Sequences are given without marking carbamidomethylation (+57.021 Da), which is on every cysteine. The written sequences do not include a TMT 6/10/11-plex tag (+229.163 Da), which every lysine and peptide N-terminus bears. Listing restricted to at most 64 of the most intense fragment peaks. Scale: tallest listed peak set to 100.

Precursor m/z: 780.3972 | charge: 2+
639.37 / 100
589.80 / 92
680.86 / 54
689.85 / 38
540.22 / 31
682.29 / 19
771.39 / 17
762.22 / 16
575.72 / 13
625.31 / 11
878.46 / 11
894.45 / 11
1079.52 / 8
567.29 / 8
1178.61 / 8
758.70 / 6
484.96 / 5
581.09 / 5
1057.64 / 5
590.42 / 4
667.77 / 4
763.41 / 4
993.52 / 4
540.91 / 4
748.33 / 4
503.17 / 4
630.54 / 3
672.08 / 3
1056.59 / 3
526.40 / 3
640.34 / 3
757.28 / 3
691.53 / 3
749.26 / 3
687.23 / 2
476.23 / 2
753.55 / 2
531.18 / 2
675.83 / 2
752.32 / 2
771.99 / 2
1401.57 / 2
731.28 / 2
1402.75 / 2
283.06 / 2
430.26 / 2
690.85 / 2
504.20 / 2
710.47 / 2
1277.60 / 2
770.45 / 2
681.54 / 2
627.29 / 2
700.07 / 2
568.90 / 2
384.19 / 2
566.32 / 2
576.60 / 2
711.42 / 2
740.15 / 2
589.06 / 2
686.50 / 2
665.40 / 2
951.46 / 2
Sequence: SLHDPDGQVVTY (prob. 0.99)
Mods: only the fixed ones
Molecular formula: C66[13C]4H107N16[15N]O23
Monoisotopic mass: 1558.7830 Da
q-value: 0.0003
Specificity: one end was not made by the enzyme
Order not shown by the fragments: S1-L2, P5-D6
Interpreted peaks: 283.06 y2; 430.26 b2; 540.22 b8++; 567.29 b3; 589.80 b9++; 639.37 b10++; 680.86 b11-H2O++; 682.29 b4; 689.85 b11++; 771.39 prec-H2O++; 878.46 y8; 894.45 b6; 951.46 b7; 993.52 y9; 1079.52 b8; 1178.61 b9

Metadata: Derived from Rattus norvegicus. Recorded for this sample: strain: Han Wistar (RjHan:WI); time: 12 weeks on diet; diet: CDAA and CSAA animals mixed in one TMT plex. The sample was digested using trypsin. Setup: Orbitrap Fusion Lumos, CID. Fragment m/z values are accurate only to about 0.5.